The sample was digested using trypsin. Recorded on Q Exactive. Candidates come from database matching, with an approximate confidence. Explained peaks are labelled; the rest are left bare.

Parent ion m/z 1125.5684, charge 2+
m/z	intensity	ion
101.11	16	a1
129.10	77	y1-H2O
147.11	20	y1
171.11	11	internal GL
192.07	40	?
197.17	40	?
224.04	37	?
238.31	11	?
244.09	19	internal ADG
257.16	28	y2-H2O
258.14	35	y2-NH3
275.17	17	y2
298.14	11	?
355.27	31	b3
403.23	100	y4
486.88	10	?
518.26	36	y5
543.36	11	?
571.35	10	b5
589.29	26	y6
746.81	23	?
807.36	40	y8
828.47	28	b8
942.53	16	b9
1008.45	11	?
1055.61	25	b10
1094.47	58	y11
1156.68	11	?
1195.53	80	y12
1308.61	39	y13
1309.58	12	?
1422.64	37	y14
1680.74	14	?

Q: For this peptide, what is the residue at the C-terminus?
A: The residue is lysine (K).

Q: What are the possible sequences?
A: KILSESGLNITSAESMADGAQK, probability 99%

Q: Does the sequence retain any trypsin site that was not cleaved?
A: 1 found, after K1.